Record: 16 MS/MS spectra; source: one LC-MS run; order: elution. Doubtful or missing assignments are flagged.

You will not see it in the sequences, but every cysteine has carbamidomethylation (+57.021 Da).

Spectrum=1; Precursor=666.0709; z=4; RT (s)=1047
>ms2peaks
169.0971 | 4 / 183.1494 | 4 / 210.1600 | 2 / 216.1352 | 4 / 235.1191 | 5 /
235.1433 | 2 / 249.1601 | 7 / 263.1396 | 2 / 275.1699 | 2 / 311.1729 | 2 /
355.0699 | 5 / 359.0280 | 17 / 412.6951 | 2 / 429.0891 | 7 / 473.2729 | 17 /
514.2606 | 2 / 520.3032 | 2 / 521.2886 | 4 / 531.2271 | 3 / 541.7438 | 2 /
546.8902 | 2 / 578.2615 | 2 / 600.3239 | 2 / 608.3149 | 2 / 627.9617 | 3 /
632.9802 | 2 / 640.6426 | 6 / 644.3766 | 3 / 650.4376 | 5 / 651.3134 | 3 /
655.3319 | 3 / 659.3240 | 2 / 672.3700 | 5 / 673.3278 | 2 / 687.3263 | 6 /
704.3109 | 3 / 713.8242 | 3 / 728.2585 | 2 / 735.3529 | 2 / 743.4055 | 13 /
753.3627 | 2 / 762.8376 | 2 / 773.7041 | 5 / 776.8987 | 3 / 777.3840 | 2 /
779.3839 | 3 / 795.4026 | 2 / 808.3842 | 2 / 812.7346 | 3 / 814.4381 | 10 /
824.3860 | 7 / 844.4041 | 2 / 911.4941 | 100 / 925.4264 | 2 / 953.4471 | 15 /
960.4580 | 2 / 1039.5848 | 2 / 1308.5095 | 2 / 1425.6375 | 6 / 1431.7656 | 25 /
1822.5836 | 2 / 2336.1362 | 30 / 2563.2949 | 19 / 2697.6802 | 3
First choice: KVYIAS[+79.9663]PHSS[+79.9663]PAHSKPAAAQPTGAK [0.65]; or KVYIAS[+79.9663]PHS[+79.9663]SPAHSKPAAAQPTGAK [0.15]
Neutral mass: 2660.254 Da
Fragment ions (best match): internal PA at 169.0971, b2-H2O at 210.1600, internal SK at 216.1352, internal PH at 235.1191, internal VY-CO at 235.1433, internal VY at 263.1396, y3 at 275.1699, internal PAAA at 311.1729, y5 at 473.2729, y11 2+ at 520.3032, y19 3+ at 640.6426, b6-H3PO4 at 644.3766, y7-NH3 at 655.3319, y7 at 672.3700, y8 at 743.4055, y9 at 814.4381, y10 at 911.4941, y19 2+ at 960.4580, y11 at 1039.5848, y15 at 1431.7656, y23-H3PO4 at 2336.1362

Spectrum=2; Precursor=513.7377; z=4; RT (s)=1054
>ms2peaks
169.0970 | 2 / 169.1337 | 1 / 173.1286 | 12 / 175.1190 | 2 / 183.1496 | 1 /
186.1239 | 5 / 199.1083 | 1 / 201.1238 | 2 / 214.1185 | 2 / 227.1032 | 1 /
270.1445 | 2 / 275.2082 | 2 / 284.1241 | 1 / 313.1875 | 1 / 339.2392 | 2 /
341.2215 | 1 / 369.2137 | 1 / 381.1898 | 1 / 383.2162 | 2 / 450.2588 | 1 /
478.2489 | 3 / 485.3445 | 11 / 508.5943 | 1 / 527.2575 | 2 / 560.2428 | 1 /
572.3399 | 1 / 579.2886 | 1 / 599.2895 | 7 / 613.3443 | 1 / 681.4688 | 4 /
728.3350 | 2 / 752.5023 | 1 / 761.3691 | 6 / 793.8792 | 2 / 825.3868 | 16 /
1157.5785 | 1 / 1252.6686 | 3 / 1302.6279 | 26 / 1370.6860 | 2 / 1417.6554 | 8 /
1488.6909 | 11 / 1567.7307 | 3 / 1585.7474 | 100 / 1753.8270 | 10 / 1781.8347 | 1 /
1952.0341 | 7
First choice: TVS[+79.9663]VPADSRPHPESEHAR [0.95]
Monoisotopic mass: 2050.9222 Da | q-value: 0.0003 | Neutral mass: 2050.922 Da
Fragment ions: internal PA at 169.0970, a2 at 173.1286, y1 at 175.1190, internal PE-CO at 199.1083, b2 at 201.1238, internal PE at 227.1032, b3-H3PO4 at 270.1445, internal PAD at 284.1241, b4-H3PO4 at 369.2137, y3 at 383.2162, internal SRPH at 478.2489, internal PADSR at 527.2575, y5 at 599.2895, y6 at 728.3350, y7 at 825.3868, y11 at 1302.6279, y12 at 1417.6554, y13 at 1488.6909, y14-H2O at 1567.7307, y14 at 1585.7474, y16-H3PO4 at 1753.8270

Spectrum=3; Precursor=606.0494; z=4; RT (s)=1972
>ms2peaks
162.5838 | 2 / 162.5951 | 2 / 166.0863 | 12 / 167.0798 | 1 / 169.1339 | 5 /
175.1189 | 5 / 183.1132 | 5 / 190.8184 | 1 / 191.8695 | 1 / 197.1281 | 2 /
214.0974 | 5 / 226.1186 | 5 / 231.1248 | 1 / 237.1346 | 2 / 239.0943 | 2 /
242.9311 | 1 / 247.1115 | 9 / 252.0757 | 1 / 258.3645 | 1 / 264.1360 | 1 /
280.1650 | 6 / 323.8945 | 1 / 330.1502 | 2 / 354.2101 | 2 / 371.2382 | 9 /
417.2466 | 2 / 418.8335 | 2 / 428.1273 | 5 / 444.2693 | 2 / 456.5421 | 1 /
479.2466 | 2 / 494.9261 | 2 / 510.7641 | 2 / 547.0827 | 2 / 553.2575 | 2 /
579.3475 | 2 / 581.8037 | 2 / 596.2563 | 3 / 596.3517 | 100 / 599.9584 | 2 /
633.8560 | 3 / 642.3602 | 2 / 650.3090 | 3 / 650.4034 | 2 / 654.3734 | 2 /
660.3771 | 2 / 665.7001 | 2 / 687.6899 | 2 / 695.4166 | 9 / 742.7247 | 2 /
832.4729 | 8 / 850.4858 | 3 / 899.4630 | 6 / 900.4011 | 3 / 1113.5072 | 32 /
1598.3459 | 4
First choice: VM[+15.9949]T[+79.9663]PVTSGKTS[+79.9663]PVKHVPQPVR [0.55]; or VM[+15.9949]T[+79.9663]PVTS[+79.9663]GKTSPVKHVPQPVR [0.15]; or VM[+15.9949]T[+79.9663]PVTSGKT[+79.9663]SPVKHVPQPVR [0.10]; or VM[+15.9949]T[+79.9663]PVT[+79.9663]SGKTSPVKHVPQPVR [0.10]
Neutral mass: 2420.168 Da
Fragment ions (best match): internal PV-CO at 169.1339, y1 at 175.1189, b2-CH4SO at 183.1132, internal PV at 197.1281, internal PQ at 226.1186, internal HV at 237.1346, b2 at 247.1115, b3-H3PO4 at 330.1502, y3-NH3 at 354.2101, y3 at 371.2382, b3 at 428.1273, y5 at 596.3517, y6 at 695.4166, y7 at 832.4729, y16-H3PO4 2+ at 850.4858, y16 2+ at 899.4630

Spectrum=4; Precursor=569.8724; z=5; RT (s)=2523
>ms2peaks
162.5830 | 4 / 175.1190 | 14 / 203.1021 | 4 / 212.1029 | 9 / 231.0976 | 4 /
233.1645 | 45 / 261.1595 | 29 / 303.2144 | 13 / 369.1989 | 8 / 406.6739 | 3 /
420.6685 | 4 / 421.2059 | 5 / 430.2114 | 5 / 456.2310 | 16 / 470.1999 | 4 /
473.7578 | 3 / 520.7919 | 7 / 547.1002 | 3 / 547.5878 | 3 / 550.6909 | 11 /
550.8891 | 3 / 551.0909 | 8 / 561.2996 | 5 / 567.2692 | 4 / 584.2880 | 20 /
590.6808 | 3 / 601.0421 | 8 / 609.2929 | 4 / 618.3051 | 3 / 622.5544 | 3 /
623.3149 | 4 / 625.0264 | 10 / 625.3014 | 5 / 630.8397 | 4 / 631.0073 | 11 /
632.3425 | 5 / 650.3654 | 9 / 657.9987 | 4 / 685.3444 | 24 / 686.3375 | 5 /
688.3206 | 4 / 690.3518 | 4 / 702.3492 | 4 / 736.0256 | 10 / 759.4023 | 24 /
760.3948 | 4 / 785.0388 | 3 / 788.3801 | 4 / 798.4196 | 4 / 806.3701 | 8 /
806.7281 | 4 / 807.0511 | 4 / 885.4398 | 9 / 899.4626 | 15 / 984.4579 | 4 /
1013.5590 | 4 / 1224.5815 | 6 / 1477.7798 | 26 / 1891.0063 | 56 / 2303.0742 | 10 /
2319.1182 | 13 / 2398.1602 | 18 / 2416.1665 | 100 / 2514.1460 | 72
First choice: IFAPNTDQM[+15.9949]HVVDHLKGS[+79.9663]PTEEKR [0.98]
Monoisotopic mass: 2844.3266 Da | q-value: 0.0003 | From protein: Glutamine amidotransferase-like class 1 domain-containing protein 3A, mitochondrial (zgc:162944, A0A6P6KPA3) | Location: 39-62 | Neutral mass: 2844.326 Da
Fragment ions: y1 at 175.1190, internal TE-CO at 203.1021, internal PN at 212.1029, internal TE at 231.0976, a2 at 233.1645, b2 at 261.1595, y2 at 303.2144, internal FAPN at 430.2114, y4 at 561.2996, y11-H3PO4 2+ at 632.3425, y6 at 759.4023, y13 2+ at 788.3801, y20 3+ at 806.3701, y8-H3PO4 at 885.4398, y13-H3PO4 at 1477.7798, y20-H3PO4 at 2319.1182, y21-H3PO4 at 2416.1665, y21 at 2514.1460

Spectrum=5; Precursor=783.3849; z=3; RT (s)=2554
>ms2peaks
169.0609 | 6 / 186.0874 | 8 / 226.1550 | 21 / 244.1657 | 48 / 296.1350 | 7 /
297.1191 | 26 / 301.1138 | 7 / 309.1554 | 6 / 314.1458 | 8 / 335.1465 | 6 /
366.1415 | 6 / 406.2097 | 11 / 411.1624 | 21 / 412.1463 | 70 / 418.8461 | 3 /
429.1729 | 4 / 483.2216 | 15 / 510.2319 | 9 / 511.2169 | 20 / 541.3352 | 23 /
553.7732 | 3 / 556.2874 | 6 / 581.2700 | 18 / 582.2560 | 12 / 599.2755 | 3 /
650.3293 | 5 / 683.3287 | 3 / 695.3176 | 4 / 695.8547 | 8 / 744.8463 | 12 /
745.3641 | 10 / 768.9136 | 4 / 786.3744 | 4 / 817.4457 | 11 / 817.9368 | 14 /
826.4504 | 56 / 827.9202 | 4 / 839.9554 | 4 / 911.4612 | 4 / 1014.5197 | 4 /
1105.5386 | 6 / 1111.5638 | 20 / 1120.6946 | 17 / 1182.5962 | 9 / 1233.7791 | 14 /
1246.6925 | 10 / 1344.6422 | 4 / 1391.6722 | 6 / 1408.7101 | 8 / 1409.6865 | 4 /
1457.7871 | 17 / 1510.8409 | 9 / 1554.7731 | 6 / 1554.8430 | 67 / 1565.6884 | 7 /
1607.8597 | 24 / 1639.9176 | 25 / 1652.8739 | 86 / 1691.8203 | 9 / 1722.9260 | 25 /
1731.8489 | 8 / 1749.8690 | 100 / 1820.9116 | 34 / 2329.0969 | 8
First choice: QGQDVAPPPNPGPQRTS[+79.9663]PTVPK [0.80]; or QGQDVAPPPNPGPQRT[+79.9663]SPTVPK [0.10]
From protein: Microtubule-associated protein RP/EB family member 3 (LOC113102585, A0A6P6PMR7) | Location: 131-152 | Neutral mass: 2347.133 Da
Fragment ions (best match): b2-NH3 at 169.0609, b2 at 186.0874, y2-H2O at 226.1550, y2 at 244.1657, b3-H2O at 296.1350, b3-NH3 at 297.1191, internal GQD at 301.1138, internal PPN at 309.1554, b3 at 314.1458, internal PPPN at 406.2097, b4-H2O at 411.1624, b4-NH3 at 412.1463, b4 at 429.1729, b5-H2O at 510.2319, b5-NH3 at 511.2169, y5 at 541.3352, b6-H2O at 581.2700, b6-NH3 at 582.2560, b6 at 599.2755, y16-H3PO4 2+ at 826.4504, y12-H3PO4 at 1246.6925, y14-H3PO4 at 1457.7871, y15-H3PO4 at 1554.8430, y17-H3PO4 at 1722.9260, y16-H2O at 1731.8489, y16 at 1749.8690, y17 at 1820.9116

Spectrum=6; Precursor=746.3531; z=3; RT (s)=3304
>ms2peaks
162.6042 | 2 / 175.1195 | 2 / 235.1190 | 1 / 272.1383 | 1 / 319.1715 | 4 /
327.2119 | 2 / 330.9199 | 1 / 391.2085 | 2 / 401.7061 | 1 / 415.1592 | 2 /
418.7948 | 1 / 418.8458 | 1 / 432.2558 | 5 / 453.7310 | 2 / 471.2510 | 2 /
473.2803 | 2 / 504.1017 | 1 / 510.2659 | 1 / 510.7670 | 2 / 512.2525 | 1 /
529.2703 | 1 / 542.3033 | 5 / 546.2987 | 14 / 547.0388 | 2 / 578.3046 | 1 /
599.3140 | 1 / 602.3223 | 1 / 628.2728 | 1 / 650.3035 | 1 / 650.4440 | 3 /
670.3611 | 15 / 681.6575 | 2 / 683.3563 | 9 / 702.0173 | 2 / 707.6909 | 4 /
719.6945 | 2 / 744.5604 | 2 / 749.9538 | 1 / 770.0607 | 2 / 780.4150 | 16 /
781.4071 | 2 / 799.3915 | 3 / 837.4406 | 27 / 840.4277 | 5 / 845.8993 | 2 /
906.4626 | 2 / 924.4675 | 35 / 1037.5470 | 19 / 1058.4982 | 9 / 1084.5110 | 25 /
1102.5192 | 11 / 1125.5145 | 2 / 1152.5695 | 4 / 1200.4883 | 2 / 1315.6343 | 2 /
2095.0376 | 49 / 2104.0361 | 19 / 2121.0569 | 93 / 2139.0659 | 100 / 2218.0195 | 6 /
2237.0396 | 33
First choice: RAVSQQTS[+79.9663]FDLSGPHNLSGR [0.55]; or RAVSQQT[+79.9663]SFDLSGPHNLSGR [0.45]
From protein: TP53-binding protein 1 (LOC113106272, A0A6P6PSL3) | Location: 1040-1059 | Neutral mass: 2236.037 Da
Fragment ions (best match): y1 at 175.1195, y3 at 319.1715, b3 at 327.2119, y4 at 432.2558, y9-H2O 2+ at 453.7310, y10-H2O 2+ at 510.2659, y10-NH3 2+ at 510.7670, y5-NH3 at 529.2703, b5 at 542.3033, y5 at 546.2987, b6 at 670.3611, y6 at 683.3563, y7 at 780.4150, y15-H3PO4 2+ at 799.3915, y8 at 837.4406, b8-H3PO4 at 840.4277, y9-H2O at 906.4626, y9 at 924.4675, y10 at 1037.5470, b10-H3PO4 at 1102.5192, y11 at 1152.5695, b10 at 1200.4883, precursor at 2237.0396

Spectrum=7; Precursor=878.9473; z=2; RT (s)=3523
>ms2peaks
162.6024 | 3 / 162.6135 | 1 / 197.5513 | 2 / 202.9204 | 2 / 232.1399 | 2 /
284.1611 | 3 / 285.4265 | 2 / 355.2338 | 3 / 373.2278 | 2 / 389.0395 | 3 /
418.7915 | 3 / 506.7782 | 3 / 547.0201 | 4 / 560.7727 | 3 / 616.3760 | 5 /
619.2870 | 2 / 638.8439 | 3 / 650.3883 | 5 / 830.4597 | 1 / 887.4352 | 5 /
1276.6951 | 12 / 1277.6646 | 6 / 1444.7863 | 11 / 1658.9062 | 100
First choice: TIS[+79.9663]VTGSTAKDTIVAGR [0.65]; or T[+79.9663]ISVTGSTAKDTIVAGR [0.25]
From protein: DmX-like protein 2 isoform X1 (LOC113118577, A0A6P6RDV3) | Location: 1383-1399 | Neutral mass: 1755.880 Da
Fragment ions (best match): y2 at 232.1399, b3-H3PO4 at 284.1611, y6 at 616.3760, y13 2+ at 638.8439, y13 at 1276.6951, y15-H3PO4 at 1444.7863

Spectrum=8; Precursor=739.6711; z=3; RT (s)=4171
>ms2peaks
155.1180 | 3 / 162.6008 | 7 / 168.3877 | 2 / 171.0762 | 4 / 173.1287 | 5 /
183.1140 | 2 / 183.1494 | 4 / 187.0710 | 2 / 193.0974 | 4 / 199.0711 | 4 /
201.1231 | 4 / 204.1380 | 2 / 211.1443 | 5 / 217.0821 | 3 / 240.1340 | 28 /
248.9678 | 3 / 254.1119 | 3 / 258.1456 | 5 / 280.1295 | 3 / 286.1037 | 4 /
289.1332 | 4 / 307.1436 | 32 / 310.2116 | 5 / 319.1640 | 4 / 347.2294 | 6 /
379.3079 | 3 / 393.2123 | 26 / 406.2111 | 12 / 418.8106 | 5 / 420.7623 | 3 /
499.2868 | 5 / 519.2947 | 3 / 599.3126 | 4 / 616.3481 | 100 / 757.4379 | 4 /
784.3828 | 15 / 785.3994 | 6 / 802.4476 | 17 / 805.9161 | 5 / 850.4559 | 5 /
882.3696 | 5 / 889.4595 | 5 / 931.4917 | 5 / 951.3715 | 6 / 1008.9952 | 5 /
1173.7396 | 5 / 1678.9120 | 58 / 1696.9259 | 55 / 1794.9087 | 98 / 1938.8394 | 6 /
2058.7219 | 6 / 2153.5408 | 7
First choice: S[+79.9663]SEKIDAASESTESVPLVCK [0.55]; or SS[+79.9663]EKIDAASESTESVPLVCK [0.35]
From protein: Probable G-protein coupled receptor 158 isoform X1 (LOC113042158, A0A6P6JEK8) | Location: 875-894 | Neutral mass: 2215.991 Da
Fragment ions (best match): b3-H3PO4 at 286.1037, y2-H2O at 289.1332, y2 at 307.1436, internal VPL at 310.2116, y7-NH3 2+ at 393.2123, y3 at 406.2111, y4 at 519.2947, y5 at 616.3481, b8-H3PO4 at 784.3828, y7 at 802.4476, y8 at 931.4917

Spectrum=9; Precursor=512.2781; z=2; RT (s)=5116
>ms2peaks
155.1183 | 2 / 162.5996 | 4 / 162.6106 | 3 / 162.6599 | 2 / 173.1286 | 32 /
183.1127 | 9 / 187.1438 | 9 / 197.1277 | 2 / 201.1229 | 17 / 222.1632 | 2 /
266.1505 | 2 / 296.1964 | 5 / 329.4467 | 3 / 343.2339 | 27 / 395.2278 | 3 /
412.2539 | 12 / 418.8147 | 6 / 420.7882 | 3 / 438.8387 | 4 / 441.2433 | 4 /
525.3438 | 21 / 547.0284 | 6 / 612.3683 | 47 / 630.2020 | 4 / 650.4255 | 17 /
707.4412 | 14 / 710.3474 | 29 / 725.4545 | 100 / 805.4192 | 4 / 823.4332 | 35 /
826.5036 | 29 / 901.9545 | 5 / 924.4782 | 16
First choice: VTLSLS[+79.9663]PVK [0.99]
Monoisotopic mass: 1022.5413 Da | Neutral mass: 1022.542 Da
Fragment ions: a2 at 173.1286, b2-H2O at 183.1127, internal PV at 197.1277, b2 at 201.1229, b3-H2O at 296.1964, y3 at 343.2339, y4-H3PO4 at 412.2539, y5-H3PO4 at 525.3438, y6-H3PO4 at 612.3683, y6 at 710.3474, y7-H3PO4 at 725.4545, y7-H2O at 805.4192, y7 at 823.4332, y8-H3PO4 at 826.5036, y8 at 924.4782

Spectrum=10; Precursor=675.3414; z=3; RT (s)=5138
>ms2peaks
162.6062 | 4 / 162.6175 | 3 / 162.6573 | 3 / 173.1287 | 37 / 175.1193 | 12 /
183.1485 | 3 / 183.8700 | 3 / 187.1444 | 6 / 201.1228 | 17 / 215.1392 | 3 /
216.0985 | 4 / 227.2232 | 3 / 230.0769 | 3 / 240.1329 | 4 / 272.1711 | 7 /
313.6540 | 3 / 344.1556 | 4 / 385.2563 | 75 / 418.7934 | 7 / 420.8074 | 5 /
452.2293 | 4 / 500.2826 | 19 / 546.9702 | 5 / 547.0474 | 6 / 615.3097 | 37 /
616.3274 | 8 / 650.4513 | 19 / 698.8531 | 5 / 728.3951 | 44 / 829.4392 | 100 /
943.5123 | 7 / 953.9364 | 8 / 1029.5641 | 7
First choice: SIS[+79.9663]QQKSGVSITIDDPIR [0.45]; or SISQQKS[+79.9663]GVSITIDDPIR [0.35]; or SISQQKSGVS[+79.9663]ITIDDPIR [0.05]
From protein: Apoptotic chromatin condensation inducer 1b isoform X1 (acin1b, A0A6P6PNT9) | Location: 882-899 | Neutral mass: 2023.002 Da
Fragment ions (best match): a2 at 173.1287, y1 at 175.1193, internal IT-CO at 187.1444, b2 at 201.1228, internal IT at 215.1392, y3 at 385.2563, y4 at 500.2826, y5 at 615.3097, y6 at 728.3951, y7 at 829.4392, y9 at 1029.5641

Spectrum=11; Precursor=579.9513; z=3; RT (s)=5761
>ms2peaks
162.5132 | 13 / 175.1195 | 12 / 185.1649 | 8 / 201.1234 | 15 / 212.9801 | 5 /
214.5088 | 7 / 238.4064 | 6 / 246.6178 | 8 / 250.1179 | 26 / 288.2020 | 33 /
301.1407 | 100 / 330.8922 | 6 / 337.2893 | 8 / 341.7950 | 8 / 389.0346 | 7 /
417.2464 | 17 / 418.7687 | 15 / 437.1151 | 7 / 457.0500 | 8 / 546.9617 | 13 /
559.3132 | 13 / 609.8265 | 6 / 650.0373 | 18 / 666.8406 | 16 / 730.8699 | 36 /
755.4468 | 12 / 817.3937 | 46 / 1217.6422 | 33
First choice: NYQDTVSRLEDEIR [0.90]
Monoisotopic mass: 1736.8329 Da | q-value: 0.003 | Neutral mass: 1736.832 Da
Fragment ions: y1 at 175.1195, a2 at 250.1179, y2 at 288.2020, y3 at 417.2464, y11 2+ at 666.8406, y12 2+ at 730.8699, y10 at 1217.6422

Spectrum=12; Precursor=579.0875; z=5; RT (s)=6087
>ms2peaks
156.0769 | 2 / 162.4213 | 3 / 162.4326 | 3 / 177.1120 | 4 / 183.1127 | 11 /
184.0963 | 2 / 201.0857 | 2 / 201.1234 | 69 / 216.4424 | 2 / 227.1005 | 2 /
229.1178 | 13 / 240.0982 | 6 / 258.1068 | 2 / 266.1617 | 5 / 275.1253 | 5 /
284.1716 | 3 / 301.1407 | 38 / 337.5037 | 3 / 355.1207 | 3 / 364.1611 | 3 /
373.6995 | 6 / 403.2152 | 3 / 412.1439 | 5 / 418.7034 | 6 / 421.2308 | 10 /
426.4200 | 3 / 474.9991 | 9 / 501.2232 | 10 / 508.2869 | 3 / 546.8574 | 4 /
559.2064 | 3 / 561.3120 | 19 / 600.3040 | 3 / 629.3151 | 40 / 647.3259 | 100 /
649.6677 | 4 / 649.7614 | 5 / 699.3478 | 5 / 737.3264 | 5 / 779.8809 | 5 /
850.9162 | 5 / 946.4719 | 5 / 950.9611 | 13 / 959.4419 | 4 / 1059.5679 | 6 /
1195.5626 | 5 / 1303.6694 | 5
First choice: DLEQDGFSKNPFFHGIIAEVPEHHK [0.90]
Monoisotopic mass: 2890.4038 Da | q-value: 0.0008 | From protein: Diamine acetyltransferase 2 (LOC113105636, A0A6P6PPD9) | Location: 39-63 | Neutral mass: 2890.401 Da
Fragment ions: y4 3+ at 184.0963, internal AE at 201.0857, a2 at 201.1234, internal PE at 227.1005, b2 at 229.1178, internal EQ-H2O at 240.0982, internal EQ at 258.1068, y2-H2O at 266.1617, internal HH at 275.1253, y2 at 284.1716, internal PEH at 364.1611, y6 2+ at 373.6995, y3 at 421.2308, internal PEHH at 501.2232, y5-H2O at 629.3151, y5 at 647.3259, y8 at 946.4719, y9 at 1059.5679

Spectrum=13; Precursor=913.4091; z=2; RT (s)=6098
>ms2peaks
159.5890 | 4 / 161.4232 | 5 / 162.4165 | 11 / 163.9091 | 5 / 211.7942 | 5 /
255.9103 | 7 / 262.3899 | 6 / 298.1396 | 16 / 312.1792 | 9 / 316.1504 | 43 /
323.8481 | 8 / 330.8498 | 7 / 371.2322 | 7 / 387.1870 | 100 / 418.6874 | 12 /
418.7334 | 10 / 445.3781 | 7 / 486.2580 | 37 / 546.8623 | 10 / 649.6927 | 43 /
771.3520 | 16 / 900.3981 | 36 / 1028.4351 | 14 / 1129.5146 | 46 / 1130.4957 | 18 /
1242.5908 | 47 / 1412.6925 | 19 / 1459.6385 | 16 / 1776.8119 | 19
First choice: [+42.0106]-SSVAVLTQES[+79.9663]FNEHR [0.99]
Monoisotopic mass: 1824.8044 Da | Neutral mass: 1824.804 Da
Fragment ions: b3-H2O at 298.1396, y2 at 312.1792, b3 at 316.1504, b4 at 387.1870, b5 at 486.2580, y6-H3PO4 at 771.3520, y7-H3PO4 at 900.3981, y8-H3PO4 at 1028.4351, y9-H3PO4 at 1129.5146, y10-H3PO4 at 1242.5908, y12-H3PO4 at 1412.6925

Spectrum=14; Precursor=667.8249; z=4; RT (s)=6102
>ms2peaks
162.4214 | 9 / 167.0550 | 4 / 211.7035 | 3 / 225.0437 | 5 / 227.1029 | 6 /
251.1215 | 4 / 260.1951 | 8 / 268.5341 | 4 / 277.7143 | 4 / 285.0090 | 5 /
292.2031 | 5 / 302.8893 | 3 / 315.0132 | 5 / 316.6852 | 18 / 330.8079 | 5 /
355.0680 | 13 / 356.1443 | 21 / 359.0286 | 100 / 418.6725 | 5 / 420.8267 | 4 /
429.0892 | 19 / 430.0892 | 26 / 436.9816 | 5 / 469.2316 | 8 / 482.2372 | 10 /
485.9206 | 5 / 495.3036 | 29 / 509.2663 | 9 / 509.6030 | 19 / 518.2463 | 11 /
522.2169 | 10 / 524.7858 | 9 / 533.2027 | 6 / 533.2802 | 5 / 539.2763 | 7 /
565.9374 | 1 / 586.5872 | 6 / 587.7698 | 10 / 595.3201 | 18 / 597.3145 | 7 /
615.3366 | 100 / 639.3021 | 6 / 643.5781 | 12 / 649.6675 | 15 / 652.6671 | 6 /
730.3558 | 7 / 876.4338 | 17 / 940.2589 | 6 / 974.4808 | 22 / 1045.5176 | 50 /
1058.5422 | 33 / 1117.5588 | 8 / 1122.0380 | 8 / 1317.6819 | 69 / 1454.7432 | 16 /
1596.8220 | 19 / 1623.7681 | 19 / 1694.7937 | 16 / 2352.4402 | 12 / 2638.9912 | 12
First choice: RAVS[+79.9663]VHEDSLLQHAAMLDPEELK [0.98]
Monoisotopic mass: 2667.2728 Da | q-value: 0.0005 | From protein: Capping protein, Arp2/3 and myosin-I linker protein 3-like isoform X1 (LOC113118416, A0A6P6RCX9) | Location: 1543-1565 | Neutral mass: 2667.270 Da
Fragment ions: internal PE at 227.1029, y2 at 260.1951, b6-H3PO4 2+ at 316.6852, internal PEE at 356.1443, b9-H3PO4 2+ at 482.2372, b5-H3PO4 at 495.3036, b13 3+ at 518.2463, b9-H2O 2+ at 522.2169, b10 2+ at 587.7698, b11-H3PO4 2+ at 595.3201, y5-H2O at 597.3145, y5 at 615.3366, y6 at 730.3558, b8-H3PO4 at 876.4338, y8 at 974.4808, y9 at 1045.5176, b12-H3PO4 at 1317.6819, b13-H3PO4 at 1454.7432, b15-H3PO4 at 1596.8220, b14 at 1623.7681, b15 at 1694.7937

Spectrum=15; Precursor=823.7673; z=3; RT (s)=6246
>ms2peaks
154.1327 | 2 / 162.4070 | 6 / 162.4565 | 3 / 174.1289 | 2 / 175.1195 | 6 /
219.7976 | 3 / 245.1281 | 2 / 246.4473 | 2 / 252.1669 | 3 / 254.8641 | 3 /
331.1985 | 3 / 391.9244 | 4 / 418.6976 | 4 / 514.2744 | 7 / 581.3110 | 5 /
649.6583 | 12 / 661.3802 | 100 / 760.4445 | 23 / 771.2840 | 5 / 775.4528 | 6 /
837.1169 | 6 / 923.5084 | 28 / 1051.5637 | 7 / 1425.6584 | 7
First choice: QLLKTESLPLS[+79.9663]QQYVPFGGKR [0.40]; or QLLKTES[+79.9663]LPLSQQYVPFGGKR [0.35]; or QLLKT[+79.9663]ESLPLSQQYVPFGGKR [0.15]
Neutral mass: 2468.280 Da
Fragment ions (best match): y1 at 175.1195, internal PF at 245.1281, y6 2+ at 331.1985, y6 at 661.3802, y7 at 760.4445, y8 at 923.5084, y9 at 1051.5637

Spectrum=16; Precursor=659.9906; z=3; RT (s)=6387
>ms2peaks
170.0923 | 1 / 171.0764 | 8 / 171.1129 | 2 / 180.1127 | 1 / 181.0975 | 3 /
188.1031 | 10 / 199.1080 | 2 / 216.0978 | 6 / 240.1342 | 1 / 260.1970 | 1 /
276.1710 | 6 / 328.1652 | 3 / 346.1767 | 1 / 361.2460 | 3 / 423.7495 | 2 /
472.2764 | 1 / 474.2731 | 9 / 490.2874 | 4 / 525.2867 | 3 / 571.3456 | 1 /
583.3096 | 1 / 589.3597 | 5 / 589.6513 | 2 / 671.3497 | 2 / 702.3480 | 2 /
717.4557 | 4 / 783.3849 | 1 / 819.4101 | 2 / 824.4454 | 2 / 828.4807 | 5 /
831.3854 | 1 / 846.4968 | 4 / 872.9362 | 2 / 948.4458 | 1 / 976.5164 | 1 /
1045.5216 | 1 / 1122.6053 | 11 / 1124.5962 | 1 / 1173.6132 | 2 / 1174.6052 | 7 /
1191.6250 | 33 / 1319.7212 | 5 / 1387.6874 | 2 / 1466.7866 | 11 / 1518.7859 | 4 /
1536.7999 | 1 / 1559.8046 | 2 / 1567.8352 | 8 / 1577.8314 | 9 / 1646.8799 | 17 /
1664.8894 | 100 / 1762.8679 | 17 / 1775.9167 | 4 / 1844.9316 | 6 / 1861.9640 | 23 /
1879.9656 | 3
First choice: NTPTFKS[+79.9663]FEEKVETLK [0.60]; or NTPTFKS[+79.9663]FEEKVETIK [0.35]
Neutral mass: 1976.950 Da
Fragment ions (best match): internal TP-CO at 171.1129, internal TP-H2O at 181.0975, a2 at 188.1031, internal TP at 199.1080, b2 at 216.0978, y2 at 260.1970, internal FK at 276.1710, internal PTF-H2O at 328.1652, internal PTF at 346.1767, y3 at 361.2460, y7 2+ at 423.7495, y4-H2O at 472.2764, internal PTFK at 474.2731, y4 at 490.2874, y5-H2O at 571.3456, y5 at 589.3597, b6-H2O at 671.3497, y6 at 717.4557, y7-H2O at 828.4807, y7 at 846.4968, y14-H2O 2+ at 872.9362, y9 at 1122.6053, y10-H3PO4 at 1191.6250, y11-H3PO4 at 1319.7212, y12-H3PO4 at 1466.7866, y13-H3PO4 at 1567.8352, y14-H3PO4 at 1664.8894, y14 at 1762.8679

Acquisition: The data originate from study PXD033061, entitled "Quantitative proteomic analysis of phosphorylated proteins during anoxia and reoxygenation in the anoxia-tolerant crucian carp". The specimen is from Carassius carassius. Experimental condition: material: brain; extract: phosphopeptides (TiO2 enrichment). The protease here was trypsin. Instrument of acquisition: Q Exactive.